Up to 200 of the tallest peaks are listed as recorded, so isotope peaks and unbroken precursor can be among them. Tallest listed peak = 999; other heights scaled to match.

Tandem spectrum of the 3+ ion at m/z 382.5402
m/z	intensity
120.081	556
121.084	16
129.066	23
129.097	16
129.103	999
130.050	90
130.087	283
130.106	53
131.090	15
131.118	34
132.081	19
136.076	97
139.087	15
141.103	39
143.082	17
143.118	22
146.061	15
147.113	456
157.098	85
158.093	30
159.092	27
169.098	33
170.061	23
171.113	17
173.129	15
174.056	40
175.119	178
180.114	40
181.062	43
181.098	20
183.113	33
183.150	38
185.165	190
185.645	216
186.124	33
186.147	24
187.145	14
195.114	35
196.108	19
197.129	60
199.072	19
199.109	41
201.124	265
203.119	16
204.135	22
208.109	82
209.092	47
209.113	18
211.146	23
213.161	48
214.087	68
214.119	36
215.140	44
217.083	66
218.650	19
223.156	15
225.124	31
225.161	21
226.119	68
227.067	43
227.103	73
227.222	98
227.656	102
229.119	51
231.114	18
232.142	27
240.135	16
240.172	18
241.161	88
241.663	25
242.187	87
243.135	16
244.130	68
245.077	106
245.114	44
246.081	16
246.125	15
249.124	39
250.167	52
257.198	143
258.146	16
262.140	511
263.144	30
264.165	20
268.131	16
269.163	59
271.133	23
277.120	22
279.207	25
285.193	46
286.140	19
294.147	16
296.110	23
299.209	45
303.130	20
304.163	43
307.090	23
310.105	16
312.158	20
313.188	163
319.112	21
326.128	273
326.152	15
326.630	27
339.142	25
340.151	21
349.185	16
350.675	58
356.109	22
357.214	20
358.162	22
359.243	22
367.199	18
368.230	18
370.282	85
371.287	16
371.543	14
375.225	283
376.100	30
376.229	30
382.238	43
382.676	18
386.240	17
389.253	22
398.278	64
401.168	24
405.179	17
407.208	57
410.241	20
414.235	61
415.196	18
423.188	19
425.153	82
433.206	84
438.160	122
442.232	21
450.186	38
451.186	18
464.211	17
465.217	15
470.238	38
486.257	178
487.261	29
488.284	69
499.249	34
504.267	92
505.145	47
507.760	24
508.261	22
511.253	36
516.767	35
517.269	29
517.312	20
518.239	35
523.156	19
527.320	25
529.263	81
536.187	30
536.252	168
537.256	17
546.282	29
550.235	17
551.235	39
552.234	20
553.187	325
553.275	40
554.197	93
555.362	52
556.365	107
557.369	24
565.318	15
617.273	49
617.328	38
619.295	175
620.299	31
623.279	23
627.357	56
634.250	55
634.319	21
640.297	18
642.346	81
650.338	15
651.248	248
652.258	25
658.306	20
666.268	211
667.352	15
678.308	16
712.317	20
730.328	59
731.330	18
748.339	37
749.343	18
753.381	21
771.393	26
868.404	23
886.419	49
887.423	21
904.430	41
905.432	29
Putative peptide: LKGVEDELDK (99%)
Mods: none | Elemental formula: C49H84N12O19 | Mass error: +1.0 ppm | Explained intensity: 36% | Source protein: Tropomyosin 2 (beta) (tpm2, A0A0R4IM99) | Protein positions: 50-59 | Measured neutral mass: 1144.599 Da | Order not fixed by the main ion series: none
Assigned peaks:
ion	m/z
y1-H2O	129.103
y1-NH3	130.087
y1-H2O iso1	130.106
y1-NH3 iso1	131.090
b3-H2O^2+	141.103
y1	147.113
b2-NH3	225.161
b2	242.187
y2-H2O	244.130
y2-NH3	245.114
y2	262.140
y2 iso1	263.144
b5^2+	264.165
int GVE-H2O	268.131
int KGV	285.193
int GVE	286.140
b3	299.209
int DEL-H2O	340.151
y3-H2O	357.214
int DEL	358.162
a4	370.282
a4 iso1	371.287
y3	375.225
y3 iso1	376.229
b4	398.278
int GVED	401.168
int KGVE	414.235
y4-H2O	486.257
y4-H2O iso1	487.261
y4	504.267
y9-H2O^2+	507.760
y9-H2O^2+ iso1	508.261
y9^2+	516.767
y9^2+ iso1	517.269
b5	527.320
y5	619.295
y5 iso1	620.299
b6	642.346
y6-H2O	730.328
y6-H2O iso1	731.330
y6	748.339
y6 iso1	749.343
b7-H2O	753.381
b7	771.393
y8-H2O	886.419
y8-H2O iso1	887.423
y8	904.430
y8 iso1	905.432

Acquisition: Species sampled: Danio rerio. Proteins were subjected to digestion with trypsin. Fragmentation method: HCD.